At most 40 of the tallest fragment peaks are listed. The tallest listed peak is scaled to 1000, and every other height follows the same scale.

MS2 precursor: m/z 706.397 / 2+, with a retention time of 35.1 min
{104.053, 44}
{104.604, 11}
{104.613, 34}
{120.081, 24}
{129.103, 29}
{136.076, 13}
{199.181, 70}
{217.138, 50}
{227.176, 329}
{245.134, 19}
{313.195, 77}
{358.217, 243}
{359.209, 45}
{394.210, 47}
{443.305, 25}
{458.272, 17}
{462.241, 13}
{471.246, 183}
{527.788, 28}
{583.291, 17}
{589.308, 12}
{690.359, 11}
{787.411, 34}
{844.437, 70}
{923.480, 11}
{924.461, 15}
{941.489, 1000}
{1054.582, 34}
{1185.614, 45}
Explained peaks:
- y3 +PSR, 359.209
- y4 +V, 458.272
- y5 +M, 589.308
- y6 +T, 690.359
- y7 +P, 787.411
- y7^2+, 394.210
- y8 +G, 844.437
- y9 +P, 941.489
- y9^2+, 471.246
- y10 +I, 1054.582
- y10^2+, 527.788
- y11 +M, 1185.614
- b2 +LL, 227.176
- b3 +M, 358.217
- y9-18, 923.480
- y9-17, 924.461
- y9-18^2+, 462.241
- a2, 199.181
- internal LM-28, 217.138
- internal LM, 245.134
- internal PGPTMV, 583.291
- imm. M, 104.053
Candidates:
#1 LLMIPGPTMVPSR (99%)
Molecular formula: C63H110N16O16S2
Share of listed intensity explained: 92%
Bonds covered: 9 of 12
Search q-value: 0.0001

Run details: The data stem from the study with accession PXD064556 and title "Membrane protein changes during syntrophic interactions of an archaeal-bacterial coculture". Organisms in this study: Nitratidesulfovibrio vulgaris str. Hildenborough and Methanococcus maripaludis S2. The sample: treatment: monoculture; material: whole cells; medium: CCMA medium, anaerobic, 37 °C; time: stationary phase. Digestion: trypsin. Fragmentation was carried out by HCD, with Orbitrap Exploris 480 as the instrument.